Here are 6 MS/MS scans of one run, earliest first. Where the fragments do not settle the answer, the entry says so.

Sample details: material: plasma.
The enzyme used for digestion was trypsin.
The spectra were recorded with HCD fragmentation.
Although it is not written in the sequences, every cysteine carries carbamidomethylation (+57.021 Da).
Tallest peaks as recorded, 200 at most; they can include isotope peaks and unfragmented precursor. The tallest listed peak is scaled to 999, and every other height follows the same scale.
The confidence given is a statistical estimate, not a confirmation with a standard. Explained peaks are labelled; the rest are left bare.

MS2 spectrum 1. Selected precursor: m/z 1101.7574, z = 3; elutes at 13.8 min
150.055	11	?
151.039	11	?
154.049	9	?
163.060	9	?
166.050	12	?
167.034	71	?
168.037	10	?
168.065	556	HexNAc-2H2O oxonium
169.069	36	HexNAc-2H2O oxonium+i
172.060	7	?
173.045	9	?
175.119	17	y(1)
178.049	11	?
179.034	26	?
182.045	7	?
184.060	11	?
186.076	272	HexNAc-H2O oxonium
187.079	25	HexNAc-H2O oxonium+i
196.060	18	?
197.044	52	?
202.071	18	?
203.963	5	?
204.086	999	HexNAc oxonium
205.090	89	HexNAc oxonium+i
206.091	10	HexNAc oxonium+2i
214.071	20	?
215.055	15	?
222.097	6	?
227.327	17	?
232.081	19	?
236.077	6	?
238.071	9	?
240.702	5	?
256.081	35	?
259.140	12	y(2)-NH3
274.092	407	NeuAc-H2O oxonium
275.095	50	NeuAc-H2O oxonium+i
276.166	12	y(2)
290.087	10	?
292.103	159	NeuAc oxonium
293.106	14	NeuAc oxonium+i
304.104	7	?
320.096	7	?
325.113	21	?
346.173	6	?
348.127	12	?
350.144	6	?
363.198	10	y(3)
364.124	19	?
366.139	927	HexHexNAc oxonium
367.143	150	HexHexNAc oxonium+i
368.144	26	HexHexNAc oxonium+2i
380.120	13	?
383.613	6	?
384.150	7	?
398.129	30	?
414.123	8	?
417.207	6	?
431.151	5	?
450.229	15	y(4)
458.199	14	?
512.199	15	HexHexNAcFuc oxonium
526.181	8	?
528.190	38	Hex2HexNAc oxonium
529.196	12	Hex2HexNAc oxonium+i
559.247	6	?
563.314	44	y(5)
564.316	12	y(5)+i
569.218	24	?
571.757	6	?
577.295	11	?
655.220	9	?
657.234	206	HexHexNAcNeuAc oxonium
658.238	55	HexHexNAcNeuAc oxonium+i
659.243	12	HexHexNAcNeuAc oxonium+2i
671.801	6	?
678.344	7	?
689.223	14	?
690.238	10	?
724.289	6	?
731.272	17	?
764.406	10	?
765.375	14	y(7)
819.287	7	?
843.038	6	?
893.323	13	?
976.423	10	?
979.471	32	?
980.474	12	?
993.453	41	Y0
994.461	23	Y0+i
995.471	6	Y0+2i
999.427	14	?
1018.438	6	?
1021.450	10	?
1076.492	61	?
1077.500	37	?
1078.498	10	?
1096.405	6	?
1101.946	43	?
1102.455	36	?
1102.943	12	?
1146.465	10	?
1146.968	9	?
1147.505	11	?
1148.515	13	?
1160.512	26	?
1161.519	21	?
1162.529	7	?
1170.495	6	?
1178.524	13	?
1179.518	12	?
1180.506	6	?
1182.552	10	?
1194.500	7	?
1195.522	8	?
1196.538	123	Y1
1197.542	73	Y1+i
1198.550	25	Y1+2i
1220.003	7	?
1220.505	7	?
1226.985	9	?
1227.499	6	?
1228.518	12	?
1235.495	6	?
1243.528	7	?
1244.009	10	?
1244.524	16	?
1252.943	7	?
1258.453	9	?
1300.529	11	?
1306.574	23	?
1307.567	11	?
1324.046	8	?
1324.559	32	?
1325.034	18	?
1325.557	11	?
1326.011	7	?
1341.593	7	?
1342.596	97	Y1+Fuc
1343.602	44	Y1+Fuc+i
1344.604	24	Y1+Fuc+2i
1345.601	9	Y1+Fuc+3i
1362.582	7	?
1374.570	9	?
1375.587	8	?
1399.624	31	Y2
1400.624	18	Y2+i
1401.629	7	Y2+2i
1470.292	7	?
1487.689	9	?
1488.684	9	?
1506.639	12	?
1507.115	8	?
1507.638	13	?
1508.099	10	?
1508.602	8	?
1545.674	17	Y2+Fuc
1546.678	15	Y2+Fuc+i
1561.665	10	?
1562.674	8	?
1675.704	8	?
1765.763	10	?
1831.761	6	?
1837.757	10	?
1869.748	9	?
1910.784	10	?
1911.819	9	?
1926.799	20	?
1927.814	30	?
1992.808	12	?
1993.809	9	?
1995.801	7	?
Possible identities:
- N[Glycan:HexNAc3Hex6Fuc1NeuAc2]NSDISSTR (0.90)
Elemental formula: C125H207N19O83; Calculated monoisotopic mass: 3302.2561 Da

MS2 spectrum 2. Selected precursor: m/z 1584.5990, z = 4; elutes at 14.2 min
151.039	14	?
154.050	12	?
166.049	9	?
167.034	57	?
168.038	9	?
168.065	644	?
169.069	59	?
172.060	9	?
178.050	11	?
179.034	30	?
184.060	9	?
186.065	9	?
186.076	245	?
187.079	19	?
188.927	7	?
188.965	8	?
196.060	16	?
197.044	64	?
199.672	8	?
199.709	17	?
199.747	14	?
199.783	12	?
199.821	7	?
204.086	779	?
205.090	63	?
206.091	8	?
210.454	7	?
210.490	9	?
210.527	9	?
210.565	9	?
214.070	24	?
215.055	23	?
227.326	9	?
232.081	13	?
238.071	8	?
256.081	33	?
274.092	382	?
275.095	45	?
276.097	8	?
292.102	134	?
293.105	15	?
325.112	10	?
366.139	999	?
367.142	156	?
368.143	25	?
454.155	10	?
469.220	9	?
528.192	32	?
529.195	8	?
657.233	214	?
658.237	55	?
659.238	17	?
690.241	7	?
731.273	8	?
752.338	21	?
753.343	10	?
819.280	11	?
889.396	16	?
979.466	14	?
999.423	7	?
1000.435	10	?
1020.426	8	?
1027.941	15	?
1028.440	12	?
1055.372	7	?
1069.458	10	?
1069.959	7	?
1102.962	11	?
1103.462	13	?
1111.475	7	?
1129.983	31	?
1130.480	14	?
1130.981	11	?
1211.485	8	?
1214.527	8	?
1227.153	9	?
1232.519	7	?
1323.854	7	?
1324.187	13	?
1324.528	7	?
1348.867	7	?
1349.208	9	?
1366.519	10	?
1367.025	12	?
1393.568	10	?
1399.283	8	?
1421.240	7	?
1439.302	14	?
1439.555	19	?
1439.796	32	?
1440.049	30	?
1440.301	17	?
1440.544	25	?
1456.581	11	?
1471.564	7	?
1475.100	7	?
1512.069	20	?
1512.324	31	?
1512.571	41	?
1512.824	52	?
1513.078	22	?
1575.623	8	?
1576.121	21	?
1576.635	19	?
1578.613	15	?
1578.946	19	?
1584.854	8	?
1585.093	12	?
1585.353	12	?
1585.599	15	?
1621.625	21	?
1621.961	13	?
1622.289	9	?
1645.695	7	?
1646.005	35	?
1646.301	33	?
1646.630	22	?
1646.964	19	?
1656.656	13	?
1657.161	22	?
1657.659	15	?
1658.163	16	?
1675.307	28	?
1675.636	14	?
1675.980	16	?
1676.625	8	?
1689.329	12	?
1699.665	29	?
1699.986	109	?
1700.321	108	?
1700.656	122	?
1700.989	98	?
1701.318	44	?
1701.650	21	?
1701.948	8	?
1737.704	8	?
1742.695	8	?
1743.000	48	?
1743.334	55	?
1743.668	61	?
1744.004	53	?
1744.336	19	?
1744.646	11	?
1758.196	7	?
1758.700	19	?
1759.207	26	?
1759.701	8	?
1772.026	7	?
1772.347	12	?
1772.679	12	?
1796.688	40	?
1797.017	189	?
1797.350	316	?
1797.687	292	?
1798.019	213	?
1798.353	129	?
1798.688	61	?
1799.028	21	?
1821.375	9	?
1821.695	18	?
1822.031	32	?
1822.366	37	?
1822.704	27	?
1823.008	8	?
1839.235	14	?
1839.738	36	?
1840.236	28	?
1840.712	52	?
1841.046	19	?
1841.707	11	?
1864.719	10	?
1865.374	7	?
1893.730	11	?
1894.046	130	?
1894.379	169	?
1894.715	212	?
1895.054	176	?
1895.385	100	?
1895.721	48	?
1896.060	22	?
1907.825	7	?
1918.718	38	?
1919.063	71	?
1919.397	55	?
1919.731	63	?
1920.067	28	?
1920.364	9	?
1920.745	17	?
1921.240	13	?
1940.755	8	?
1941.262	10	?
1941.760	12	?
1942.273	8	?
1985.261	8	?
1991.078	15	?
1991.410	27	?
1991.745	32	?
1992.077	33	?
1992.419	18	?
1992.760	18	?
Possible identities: unidentified

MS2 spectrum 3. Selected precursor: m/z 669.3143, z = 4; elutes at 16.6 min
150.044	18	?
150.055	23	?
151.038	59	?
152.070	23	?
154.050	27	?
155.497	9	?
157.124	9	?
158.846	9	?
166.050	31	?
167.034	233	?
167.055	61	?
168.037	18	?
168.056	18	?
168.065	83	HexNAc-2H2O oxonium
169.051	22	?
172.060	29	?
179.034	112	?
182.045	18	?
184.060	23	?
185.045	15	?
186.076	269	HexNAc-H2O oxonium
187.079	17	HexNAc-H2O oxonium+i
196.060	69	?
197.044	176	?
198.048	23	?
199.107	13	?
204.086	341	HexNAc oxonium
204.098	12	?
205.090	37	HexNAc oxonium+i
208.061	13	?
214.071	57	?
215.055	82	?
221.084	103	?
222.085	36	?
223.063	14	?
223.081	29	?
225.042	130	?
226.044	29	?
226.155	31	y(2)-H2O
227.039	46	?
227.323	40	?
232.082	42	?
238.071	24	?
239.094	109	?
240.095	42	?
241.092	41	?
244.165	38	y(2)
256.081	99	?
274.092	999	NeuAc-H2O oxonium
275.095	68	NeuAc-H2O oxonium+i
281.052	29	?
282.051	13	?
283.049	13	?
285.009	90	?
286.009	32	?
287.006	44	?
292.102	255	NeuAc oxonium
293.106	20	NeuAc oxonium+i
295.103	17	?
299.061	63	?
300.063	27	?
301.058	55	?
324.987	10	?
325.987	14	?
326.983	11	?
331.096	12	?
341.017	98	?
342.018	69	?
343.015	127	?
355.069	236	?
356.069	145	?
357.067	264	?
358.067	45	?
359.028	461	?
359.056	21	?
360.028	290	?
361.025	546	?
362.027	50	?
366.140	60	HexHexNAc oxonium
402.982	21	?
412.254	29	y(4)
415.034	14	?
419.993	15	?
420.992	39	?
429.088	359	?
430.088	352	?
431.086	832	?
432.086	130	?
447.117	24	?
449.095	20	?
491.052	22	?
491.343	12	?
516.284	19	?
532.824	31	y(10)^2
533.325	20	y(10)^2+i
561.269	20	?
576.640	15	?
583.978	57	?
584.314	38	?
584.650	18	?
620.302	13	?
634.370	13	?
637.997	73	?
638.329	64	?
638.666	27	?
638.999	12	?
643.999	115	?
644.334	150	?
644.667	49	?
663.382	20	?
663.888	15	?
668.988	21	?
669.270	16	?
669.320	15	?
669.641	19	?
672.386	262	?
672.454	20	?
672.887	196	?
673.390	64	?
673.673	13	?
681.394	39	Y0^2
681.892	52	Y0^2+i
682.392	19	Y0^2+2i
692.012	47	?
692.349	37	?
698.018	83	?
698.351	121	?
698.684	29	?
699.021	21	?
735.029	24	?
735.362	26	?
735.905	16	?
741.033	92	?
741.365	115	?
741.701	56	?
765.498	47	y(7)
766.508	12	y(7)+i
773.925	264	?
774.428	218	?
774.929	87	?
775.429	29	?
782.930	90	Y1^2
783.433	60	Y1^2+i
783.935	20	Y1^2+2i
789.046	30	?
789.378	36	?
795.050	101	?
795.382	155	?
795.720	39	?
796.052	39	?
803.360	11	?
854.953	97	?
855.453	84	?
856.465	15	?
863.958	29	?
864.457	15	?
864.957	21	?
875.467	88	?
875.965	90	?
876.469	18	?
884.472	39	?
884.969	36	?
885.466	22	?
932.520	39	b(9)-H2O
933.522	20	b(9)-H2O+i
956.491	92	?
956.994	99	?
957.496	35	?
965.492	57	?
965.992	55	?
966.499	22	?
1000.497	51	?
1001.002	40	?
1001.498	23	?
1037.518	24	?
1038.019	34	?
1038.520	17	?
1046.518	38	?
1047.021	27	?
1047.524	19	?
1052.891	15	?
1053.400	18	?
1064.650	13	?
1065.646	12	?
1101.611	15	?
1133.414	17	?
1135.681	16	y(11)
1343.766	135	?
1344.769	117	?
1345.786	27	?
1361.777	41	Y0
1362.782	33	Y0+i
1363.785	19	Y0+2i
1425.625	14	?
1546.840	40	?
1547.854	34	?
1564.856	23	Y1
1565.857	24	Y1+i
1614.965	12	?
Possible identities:
- EPAPTTPKKPAPK, carrying O-linked sugar of composition HexNAc2Hex2NeuAc2 (+1312.455 Da) at an undetermined site (0.90)

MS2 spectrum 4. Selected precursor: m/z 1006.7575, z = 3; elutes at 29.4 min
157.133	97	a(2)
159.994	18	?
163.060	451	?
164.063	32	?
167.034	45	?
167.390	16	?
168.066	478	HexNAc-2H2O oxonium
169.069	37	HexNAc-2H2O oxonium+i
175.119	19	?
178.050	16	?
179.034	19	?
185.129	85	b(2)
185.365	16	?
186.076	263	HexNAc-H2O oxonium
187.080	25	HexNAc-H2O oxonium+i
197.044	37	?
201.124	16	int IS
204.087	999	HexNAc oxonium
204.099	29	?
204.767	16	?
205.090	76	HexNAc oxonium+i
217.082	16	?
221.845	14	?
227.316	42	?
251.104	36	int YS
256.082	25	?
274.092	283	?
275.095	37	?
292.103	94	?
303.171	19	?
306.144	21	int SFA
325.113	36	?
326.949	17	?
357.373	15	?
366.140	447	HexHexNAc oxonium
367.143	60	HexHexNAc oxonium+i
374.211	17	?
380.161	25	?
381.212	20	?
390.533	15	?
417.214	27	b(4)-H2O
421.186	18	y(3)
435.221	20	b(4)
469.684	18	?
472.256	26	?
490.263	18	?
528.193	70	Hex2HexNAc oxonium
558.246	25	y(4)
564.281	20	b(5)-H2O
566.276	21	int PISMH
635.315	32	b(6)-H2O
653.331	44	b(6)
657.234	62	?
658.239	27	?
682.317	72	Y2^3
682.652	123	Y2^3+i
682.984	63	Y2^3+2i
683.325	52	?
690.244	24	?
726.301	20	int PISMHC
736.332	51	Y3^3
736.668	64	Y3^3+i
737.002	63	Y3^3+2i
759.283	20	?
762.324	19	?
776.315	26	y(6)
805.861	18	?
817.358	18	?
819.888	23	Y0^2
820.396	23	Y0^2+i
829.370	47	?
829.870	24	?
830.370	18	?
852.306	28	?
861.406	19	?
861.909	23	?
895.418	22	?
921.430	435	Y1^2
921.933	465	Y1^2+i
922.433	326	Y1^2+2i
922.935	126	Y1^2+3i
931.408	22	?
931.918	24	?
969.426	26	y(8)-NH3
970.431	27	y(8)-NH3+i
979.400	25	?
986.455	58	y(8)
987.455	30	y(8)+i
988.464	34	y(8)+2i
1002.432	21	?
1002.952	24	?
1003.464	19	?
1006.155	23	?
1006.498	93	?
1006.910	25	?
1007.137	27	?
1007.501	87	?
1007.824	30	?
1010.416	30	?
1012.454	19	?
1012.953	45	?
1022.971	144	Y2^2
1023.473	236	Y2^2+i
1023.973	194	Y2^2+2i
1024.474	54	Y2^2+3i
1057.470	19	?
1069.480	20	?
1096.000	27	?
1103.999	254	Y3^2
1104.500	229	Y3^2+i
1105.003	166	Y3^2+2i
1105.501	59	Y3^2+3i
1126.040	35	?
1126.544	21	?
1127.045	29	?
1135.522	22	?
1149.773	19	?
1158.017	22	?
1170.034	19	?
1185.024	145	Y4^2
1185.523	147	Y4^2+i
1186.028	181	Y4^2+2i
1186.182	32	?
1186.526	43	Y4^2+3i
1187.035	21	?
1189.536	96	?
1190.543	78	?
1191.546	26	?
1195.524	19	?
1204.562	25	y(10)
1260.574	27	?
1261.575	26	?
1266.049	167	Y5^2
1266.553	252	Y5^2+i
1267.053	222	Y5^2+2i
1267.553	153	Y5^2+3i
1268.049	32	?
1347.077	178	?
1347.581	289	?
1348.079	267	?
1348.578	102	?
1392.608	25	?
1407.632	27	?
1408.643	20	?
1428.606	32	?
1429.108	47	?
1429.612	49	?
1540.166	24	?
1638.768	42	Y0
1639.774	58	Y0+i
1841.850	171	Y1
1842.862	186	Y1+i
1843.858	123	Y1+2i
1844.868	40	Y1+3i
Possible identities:
- ALYSFAPISMHCNK, glycosylated (about 1378 Da of glycan, composition uncertain), taking the precursor as the M+1 isotope peak (0.90)

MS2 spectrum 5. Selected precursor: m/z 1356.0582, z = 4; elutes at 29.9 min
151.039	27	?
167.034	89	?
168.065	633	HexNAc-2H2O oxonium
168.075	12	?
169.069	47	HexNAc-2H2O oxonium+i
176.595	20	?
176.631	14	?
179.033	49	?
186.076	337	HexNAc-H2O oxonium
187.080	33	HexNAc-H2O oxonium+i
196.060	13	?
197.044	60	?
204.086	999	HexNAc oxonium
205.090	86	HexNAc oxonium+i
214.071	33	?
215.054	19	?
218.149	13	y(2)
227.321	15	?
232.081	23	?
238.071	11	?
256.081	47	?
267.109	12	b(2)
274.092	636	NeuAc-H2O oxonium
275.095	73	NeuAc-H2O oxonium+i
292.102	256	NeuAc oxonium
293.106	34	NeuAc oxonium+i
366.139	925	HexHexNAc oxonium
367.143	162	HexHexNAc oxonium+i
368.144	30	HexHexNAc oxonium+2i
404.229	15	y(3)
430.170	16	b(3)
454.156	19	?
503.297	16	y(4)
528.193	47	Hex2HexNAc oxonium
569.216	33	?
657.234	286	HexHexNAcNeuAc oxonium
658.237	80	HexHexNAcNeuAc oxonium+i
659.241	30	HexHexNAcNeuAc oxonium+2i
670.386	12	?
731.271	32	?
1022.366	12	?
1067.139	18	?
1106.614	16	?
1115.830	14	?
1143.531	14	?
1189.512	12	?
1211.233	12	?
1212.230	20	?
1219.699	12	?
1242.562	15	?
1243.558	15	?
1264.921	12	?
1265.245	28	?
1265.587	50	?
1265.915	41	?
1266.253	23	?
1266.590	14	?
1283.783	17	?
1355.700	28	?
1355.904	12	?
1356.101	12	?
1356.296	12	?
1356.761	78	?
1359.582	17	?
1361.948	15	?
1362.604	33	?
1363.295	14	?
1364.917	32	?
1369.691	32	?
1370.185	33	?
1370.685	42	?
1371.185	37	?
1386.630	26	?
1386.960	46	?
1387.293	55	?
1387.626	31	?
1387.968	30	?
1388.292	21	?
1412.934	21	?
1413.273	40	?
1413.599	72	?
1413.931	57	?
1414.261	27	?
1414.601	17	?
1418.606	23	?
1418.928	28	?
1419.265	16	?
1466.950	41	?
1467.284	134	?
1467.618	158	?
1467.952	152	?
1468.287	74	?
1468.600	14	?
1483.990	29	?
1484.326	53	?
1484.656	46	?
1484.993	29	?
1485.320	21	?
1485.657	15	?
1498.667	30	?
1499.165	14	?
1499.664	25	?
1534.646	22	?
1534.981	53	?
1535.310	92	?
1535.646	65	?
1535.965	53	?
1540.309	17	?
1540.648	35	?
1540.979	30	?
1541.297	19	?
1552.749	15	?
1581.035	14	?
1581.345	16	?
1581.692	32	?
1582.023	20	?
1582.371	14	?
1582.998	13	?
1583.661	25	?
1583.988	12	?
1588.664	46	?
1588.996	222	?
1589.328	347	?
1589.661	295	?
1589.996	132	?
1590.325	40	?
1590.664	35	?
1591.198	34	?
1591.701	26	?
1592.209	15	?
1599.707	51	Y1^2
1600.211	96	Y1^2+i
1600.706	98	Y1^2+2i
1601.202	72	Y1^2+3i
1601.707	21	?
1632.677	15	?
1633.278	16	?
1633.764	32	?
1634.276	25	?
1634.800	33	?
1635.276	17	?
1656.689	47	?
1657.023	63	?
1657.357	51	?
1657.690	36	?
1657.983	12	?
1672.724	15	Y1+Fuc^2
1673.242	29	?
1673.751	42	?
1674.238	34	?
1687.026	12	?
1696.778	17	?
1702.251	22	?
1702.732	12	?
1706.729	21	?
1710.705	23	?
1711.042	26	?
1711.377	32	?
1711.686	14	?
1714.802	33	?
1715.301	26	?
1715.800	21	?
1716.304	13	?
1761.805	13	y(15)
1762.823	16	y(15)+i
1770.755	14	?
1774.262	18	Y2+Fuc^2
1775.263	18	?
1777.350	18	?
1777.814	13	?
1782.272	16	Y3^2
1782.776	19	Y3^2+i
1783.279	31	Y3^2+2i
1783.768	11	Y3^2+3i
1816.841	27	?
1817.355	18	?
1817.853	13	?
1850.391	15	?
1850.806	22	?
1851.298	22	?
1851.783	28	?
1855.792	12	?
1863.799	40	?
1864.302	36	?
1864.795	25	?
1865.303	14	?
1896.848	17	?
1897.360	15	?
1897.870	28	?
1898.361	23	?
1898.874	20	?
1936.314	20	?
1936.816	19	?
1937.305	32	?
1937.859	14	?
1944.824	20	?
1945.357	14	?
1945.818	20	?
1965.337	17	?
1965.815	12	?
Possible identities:
- EHYN[Glycan:HexNAc5Hex6Fuc1NeuAc1]LSAATCSPGQMCGHYTQVVWAK via the M+1 peak (0.90)
Elemental formula: C222H343N43O107S3; Calculated monoisotopic mass: 5419.1883 Da

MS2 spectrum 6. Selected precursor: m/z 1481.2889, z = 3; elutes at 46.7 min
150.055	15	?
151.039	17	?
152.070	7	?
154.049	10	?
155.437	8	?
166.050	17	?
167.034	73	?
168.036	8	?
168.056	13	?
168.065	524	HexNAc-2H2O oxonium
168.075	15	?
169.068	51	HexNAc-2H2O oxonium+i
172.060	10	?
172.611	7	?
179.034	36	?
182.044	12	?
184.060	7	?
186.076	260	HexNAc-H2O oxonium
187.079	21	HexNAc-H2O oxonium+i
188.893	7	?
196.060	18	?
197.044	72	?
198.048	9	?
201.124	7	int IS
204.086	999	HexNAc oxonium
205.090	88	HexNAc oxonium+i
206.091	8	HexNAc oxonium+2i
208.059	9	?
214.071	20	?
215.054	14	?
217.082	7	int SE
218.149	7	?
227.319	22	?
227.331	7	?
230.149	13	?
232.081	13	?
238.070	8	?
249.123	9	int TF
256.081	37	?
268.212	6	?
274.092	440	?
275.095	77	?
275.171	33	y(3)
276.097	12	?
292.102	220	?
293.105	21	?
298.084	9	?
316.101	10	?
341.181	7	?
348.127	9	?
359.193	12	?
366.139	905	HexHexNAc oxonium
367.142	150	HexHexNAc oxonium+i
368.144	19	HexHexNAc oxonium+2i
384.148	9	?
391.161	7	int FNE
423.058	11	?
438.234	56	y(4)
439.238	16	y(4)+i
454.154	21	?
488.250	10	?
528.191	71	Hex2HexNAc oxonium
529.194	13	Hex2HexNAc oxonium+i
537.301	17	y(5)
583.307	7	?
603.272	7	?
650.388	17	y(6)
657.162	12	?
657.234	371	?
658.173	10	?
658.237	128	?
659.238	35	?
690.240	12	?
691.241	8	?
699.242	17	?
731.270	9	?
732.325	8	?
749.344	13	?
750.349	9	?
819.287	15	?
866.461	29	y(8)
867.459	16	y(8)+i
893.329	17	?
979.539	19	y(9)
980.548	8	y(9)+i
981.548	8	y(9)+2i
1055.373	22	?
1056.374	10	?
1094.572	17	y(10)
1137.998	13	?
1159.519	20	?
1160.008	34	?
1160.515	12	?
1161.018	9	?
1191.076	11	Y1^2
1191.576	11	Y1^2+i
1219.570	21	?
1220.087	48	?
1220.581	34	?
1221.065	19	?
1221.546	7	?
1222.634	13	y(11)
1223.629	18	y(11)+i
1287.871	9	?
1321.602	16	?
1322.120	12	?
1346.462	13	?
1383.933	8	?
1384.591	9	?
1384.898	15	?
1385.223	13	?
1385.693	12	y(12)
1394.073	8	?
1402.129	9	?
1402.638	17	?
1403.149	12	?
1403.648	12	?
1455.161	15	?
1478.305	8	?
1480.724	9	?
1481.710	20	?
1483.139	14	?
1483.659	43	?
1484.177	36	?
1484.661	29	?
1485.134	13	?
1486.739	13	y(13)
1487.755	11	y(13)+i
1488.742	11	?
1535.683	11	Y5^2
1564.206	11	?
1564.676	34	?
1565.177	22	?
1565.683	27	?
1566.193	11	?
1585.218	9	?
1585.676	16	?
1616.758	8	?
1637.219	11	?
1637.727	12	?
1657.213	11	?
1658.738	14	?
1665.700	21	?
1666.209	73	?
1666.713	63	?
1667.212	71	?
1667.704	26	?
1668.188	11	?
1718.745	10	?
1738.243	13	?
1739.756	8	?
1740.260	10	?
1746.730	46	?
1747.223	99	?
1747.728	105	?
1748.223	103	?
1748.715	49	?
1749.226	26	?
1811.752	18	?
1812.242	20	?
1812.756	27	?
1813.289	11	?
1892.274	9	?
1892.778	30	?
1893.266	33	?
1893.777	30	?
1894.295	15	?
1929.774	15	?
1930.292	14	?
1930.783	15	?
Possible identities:
- SLTFNETYQDISELVYGAK, glycosylated (about 2264 Da of glycan, composition uncertain) (0.90)